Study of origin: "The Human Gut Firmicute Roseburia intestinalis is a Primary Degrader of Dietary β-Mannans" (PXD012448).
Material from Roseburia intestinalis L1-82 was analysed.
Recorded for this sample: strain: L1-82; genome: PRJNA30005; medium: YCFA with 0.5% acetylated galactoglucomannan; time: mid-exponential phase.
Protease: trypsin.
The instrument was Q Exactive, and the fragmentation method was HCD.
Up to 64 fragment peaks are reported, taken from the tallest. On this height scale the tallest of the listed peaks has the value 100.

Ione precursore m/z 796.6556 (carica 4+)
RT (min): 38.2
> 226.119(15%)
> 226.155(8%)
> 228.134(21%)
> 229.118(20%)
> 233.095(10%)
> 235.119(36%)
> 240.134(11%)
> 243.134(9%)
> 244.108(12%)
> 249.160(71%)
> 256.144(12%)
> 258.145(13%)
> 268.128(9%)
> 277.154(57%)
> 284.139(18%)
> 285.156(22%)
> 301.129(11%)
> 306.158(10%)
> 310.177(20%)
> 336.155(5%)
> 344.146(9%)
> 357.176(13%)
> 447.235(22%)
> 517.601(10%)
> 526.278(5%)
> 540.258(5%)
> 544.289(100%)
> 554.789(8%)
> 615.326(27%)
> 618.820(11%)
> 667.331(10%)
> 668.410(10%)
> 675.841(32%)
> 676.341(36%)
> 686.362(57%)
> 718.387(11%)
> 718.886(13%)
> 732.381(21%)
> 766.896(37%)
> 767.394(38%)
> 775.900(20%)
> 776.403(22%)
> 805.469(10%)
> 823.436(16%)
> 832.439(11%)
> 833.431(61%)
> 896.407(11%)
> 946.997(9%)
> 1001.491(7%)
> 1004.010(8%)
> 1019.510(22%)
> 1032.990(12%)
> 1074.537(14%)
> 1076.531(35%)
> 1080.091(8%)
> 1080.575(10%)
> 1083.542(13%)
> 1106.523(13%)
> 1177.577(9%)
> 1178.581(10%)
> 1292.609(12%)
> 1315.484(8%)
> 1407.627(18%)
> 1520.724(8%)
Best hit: KLNAQIHDTSQGGISLLDDTGWFAAPHYK
Confidence in the match: secure, 99%
Formula: C143H215N39O44 | Precursor mass error: +4.6 ppm | Bonds covered: 19 of 28
Identified fragments:
m/z 228.134: internal-LN
m/z 229.118: internal-LD
m/z 235.119: internal-PH
m/z 240.134: internal-AAP
m/z 244.108: internal-GW
m/z 258.145: internal-GIS
m/z 301.129: internal-HY
m/z 306.158: internal-APH
m/z 310.177: y2
m/z 344.146: internal-LDD
m/z 447.235: y3
m/z 517.601: b15+++
m/z 526.278: y4-H2O
m/z 544.289: y4
m/z 554.789: b10++
m/z 615.326: y5
m/z 618.820: b11++
m/z 667.331: b13-NH3++
m/z 668.410: b6
m/z 675.841: b13++
m/z 676.341: b13++ isotope
m/z 686.362: y6
m/z 732.381: b14++
m/z 766.896: b15-H2O++
m/z 767.394: b15-NH3++
m/z 775.900: b15++
m/z 776.403: b15++ isotope
m/z 805.469: b7
m/z 823.436: b16-H2O++
m/z 832.439: b16++
m/z 833.431: y7
m/z 1004.010: b19++
m/z 1019.510: y8
m/z 1074.537: b21-NH3++
m/z 1076.531: y9
m/z 1177.577: y10
m/z 1178.581: y10 isotope
m/z 1292.609: y11
m/z 1407.627: y12
m/z 1520.724: y13